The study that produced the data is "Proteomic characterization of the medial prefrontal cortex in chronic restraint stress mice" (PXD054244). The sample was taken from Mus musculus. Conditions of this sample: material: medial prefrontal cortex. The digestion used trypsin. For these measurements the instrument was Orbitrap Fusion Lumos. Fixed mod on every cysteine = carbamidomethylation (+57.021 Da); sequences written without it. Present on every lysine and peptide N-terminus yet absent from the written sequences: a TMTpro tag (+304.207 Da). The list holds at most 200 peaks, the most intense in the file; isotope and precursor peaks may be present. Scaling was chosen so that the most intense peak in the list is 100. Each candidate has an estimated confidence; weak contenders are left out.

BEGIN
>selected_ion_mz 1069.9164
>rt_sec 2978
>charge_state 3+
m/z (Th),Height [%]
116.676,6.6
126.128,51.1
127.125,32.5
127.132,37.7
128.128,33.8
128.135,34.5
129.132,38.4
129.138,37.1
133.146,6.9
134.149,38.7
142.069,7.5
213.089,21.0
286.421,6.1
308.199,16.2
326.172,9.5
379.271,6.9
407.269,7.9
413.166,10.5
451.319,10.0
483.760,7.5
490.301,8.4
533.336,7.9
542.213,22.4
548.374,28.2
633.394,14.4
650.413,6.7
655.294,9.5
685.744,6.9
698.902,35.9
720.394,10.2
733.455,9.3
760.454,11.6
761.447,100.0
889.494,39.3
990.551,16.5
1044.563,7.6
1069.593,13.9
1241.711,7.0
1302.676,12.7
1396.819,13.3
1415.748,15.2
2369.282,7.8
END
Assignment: GTGLQPGEEELPDIAPPLVTPDEPK, 90%
PTMs: only the fixed ones | Calculated mass: 3206.7208 Da | Matched intensity: 86% | Residues the ladder does not order: G1-L4, P6-E8, P12-A15, P16-V19, P21-E23
Ions assigned: 126.128 tag reporter, 127.125 tag reporter, 127.132 tag reporter, 128.128 tag reporter, 128.135 tag reporter, 129.132 tag reporter, 129.138 tag reporter, 133.146 tag reporter, 134.149 tag reporter, 213.089 internal-PD, 308.199 internal-PPL, 326.172 internal-LPD, 407.269 internal-PPLV, 413.166 internal-PGEE, 451.319 y1, 542.213 internal-PGEEE, 548.374 y2, 633.394 b4, 655.294 internal-PGEEEL, 698.902 y10++, 733.455 a5, 761.447 b5, 889.494 y5, 990.551 y6, 1044.563 b8, 1302.676 b10, 1396.819 y10, 1415.748 b11